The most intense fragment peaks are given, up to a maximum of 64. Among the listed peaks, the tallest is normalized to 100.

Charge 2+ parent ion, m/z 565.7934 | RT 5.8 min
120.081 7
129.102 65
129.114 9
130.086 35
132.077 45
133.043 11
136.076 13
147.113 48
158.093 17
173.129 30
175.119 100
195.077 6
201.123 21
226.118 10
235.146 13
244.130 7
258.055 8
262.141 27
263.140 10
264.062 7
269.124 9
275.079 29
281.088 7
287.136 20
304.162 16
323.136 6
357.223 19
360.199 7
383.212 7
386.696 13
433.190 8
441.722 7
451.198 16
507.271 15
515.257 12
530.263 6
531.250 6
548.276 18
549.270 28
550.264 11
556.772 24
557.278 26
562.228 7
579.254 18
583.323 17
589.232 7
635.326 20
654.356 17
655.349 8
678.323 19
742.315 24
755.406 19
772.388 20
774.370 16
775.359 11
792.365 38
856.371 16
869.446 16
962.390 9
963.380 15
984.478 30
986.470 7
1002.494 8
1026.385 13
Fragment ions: 147.11 = y1, 262.14 = y2, 548.28 = y5, 774.37 = y7, 201.12 = b2, 357.22 = b3, 583.32 = b5, 654.36 = b6, 755.41 = b7, 869.45 = b8, 984.48 = b9, 129.10 = y1-18, 130.09 = y1-17, 244.13 = y2-18, 530.26 = y5-18, 531.25 = y5-17, 173.13 = a2, 557.28 = precursor-17^2+, 269.12 = internal ATN-18, 287.14 = internal ATN, 129.11 = imm. R
Best match: SIRPEATNDK
Probability correct: 0.99
Modified residues: none
Formula: C46H79N15O18
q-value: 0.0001
Measured neutral mass: 1129.572 Da
Stretches of unproven order: S1-I2, P4-E5

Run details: Origin (species): Arabidopsis thaliana. Enzymatic digestion was performed using trypsin. Mass spectrometer: Orbitrap Exploris 480. Fragmentation method: HCD.